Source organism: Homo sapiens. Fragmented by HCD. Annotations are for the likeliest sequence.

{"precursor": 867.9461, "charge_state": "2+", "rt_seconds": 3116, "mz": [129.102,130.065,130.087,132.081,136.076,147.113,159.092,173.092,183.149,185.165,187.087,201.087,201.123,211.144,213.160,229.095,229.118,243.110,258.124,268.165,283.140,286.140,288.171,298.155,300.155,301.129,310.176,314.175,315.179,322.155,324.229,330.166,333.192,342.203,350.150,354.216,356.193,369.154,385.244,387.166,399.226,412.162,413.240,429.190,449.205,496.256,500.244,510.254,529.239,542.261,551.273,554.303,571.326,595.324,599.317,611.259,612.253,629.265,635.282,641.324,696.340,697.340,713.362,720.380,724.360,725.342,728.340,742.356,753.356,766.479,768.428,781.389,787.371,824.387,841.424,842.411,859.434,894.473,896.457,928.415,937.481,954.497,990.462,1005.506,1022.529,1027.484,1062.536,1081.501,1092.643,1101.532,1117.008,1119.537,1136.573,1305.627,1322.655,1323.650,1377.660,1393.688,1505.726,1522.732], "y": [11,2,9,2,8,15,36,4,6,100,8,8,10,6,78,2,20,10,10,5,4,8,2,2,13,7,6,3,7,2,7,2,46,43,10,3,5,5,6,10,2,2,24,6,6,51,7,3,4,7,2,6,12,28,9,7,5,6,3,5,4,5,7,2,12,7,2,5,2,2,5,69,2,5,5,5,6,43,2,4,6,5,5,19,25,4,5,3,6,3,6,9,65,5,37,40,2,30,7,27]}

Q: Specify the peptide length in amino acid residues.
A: Length: 14 residues.

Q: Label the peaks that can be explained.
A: 147.113 y1 +K | 333.192 y2 +W | 496.256 y3 +Y | 595.324 y4 +V | 724.360 y5 +E | 781.389 y6 +G | 894.473 y7 +L | 1022.529 y8 +Q | 1136.573 y9 +N | 1322.655 y10 +W | 1393.688 y11 +A | 1522.732 y12 +E | 213.160 b2 +LV | 342.203 b3 +E | 413.240 b4 +A | 599.317 b5 +W | 713.362 b6 +N | 841.424 b7 +Q | 954.497 b8 +L | 129.102 y1-H2O | 130.087 y1-NH3 | 1005.506 y8-NH3 | 1119.537 y9-NH3 | 1305.627 y10-NH3 | 753.356 y12-NH3 2+ | 696.340 b6-NH3 | 824.387 b7-NH3 | 937.481 b8-NH3 | 185.165 a2 | 385.244 a4 | 571.326 a5 | 859.434 p-NH3 2+ | 173.092 internal-EA-CO | 201.087 internal-EA | 201.123 internal-VE-CO | 229.118 internal-VE | 243.110 internal-NQ | 258.124 internal-AW | 286.140 internal-GEV | 300.155 internal-VEA | 301.129 internal-WN | 322.155 internal-YW-CO | 350.150 internal-YW | 356.193 internal-NQL | 369.154 internal-EAW-H2O | 387.166 internal-EAW | 399.226 internal-LGEV | 429.190 internal-WNQ | 449.205 internal-GEVY | 136.076 immonium Y | 159.092 immonium W | 1323.650 y10 isotope

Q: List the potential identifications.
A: LVEAWNQLGEVYWK (very strong)

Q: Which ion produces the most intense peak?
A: Peak m/z 185.165 -> a2: the first 2 residues (LV), charge 1+, minus CO.

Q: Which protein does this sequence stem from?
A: Tetratricopeptide repeat protein 5 (TTC5, Q8N0Z6), residues 102 to 115.

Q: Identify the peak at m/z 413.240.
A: At m/z 413.240 the ion is b4, which denotes the first 4 residues (LVEA), charge 1+.